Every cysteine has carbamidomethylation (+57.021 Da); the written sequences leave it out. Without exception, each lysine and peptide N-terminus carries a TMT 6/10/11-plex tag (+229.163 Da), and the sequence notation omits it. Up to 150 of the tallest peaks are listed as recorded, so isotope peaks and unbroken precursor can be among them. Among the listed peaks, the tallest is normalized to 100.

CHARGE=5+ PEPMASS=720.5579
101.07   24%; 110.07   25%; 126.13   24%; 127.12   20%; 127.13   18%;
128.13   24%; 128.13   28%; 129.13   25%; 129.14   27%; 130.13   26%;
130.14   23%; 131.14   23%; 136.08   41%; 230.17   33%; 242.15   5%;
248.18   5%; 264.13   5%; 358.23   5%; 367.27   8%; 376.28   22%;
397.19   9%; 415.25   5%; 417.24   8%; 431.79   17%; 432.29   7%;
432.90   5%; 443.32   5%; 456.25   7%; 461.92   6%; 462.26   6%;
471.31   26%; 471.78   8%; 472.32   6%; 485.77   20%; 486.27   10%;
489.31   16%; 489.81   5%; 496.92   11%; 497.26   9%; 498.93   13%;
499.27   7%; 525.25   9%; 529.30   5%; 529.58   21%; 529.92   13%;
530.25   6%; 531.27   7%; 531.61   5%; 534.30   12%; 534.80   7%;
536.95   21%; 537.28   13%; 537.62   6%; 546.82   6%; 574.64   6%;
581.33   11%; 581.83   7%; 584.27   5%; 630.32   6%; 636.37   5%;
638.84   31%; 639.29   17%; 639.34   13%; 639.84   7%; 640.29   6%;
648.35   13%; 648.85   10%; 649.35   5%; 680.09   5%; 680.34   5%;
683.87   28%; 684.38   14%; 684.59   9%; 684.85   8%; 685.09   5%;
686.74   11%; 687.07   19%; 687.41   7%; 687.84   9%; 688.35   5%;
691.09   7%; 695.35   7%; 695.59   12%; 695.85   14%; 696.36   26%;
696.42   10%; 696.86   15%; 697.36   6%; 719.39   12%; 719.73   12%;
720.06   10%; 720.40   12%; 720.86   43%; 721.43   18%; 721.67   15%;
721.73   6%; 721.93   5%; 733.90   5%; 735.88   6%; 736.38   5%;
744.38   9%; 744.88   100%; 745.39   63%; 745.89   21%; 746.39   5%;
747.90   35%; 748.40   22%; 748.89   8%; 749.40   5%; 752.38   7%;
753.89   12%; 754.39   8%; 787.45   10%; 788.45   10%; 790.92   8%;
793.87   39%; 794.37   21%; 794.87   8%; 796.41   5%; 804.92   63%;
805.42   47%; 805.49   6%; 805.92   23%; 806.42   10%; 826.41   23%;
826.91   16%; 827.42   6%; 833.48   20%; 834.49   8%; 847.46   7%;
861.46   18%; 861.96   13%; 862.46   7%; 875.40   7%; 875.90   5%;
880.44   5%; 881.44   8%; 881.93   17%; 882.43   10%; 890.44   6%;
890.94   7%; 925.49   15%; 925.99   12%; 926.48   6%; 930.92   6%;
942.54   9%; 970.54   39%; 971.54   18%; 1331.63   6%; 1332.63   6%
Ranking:
1) AGIPQHHPPMAQNLQYPDDS(+79.97)DDEKK | 0.99
Mods: phosphorylation on S20
Monoisotopic mass: 3597.7532 Da
Explained intensity: 77%
Neutral mass: 3597.753 Da
Residues the ladder does not order: A1-G2, P4-Q5, P9-M10, P17-D19
Annotation:
376.28: y1
367.27: y2++
431.79: y3++
489.31: y4++
546.82: y5++
630.32: y6++
793.87: y9++
529.58: y9+++
875.40: y10++
358.23: b2
471.31: b3
696.42: b5
833.48: b6
417.24: b6++
970.54: b7
485.77: b7++
534.30: b8++
648.35: b10++
683.87: b11++
456.25: b11+++
747.90: b12++
498.93: b12+++
804.92: b13++
536.95: b13+++
861.46: b14++
574.64: b14+++
925.49: b15++
581.33: y6-H3PO4++
638.84: y7-H3PO4++
696.36: y8-H3PO4++
744.88: y9-H3PO4++
826.41: y10-H3PO4++
890.44: y11-H3PO4++
930.92: y11-NH3++
796.41: b13-NH3++
443.32: a3
805.49: a6
942.54: a7
242.15: LQ internal
397.19: PPMA internal
525.25: PPMAQ internal
639.29: PPMAQN internal
101.07: imm Q
110.07: imm H
136.08: imm Y
230.17: intact tag
126.13: reporter ion
127.12: reporter ion
127.13: reporter ion
128.13: reporter ion
128.13: reporter ion
129.13: reporter ion
129.14: reporter ion
130.13: reporter ion
130.14: reporter ion
131.14: reporter ion
432.29: y3++ M+1
472.32: b3 M+1
486.27: b7++ M+1
489.81: y4++ M+1
499.27: b12+++ M+1
529.92: y9+++ M+1
530.25: y9+++ M+2
534.80: b8++ M+1
537.28: b13+++ M+1
537.62: b13+++ M+2
581.83: y6-H3PO4++ M+1
639.34: y7-H3PO4++ M+1
639.84: y7-H3PO4++ M+2
640.29: PPMAQN internal M+1
648.85: b10++ M+1
649.35: b10++ M+2
696.86: y8-H3PO4++ M+1
697.36: y8-H3PO4++ M+2
745.39: y9-H3PO4++ M+1
745.89: y9-H3PO4++ M+2
746.39: y9-H3PO4++ M+3
748.40: b12++ M+1
748.89: b12++ M+2
749.40: b12++ M+3
794.37: y9++ M+1
794.87: y9++ M+2
805.42: b13++ M+1
805.92: b13++ M+2
806.42: b13++ M+3
826.91: y10-H3PO4++ M+1
827.42: y10-H3PO4++ M+2
834.49: b6 M+1
861.96: b14++ M+1
862.46: b14++ M+2
875.90: y10++ M+1
890.94: y11-H3PO4++ M+1
925.99: b15++ M+1
926.48: b15++ M+2
971.54: b7 M+1

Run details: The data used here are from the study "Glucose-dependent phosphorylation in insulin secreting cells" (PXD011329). Material from Rattus norvegicus was analysed. The study asks how glucose stimulation changes protein phosphorylation and kinase activity over time in insulin-secreting rat beta-cells. INS-1E cells were exposed to high glucose (16.7 mM) or kept at low glucose (2.5 mM) for 5, 30 and 60 min. Samples were TMT10plex-multiplexed, so each run holds several conditions, and both phospho-enriched and non-enriched fractions were analysed. Conditions of this sample: strain: INS-1E; material: cell lysate; medium: Krebs-Ringer bicarbonate HEPES buffer; extract: TiO2 phosphopeptide-enriched; multiplexed conditions: high glucose 16.7 mM and low glucose 2.5 mM at 5, 30 and 60 min. Digestion of the proteins employed trypsin. Spectra were acquired on LTQ Orbitrap Elite.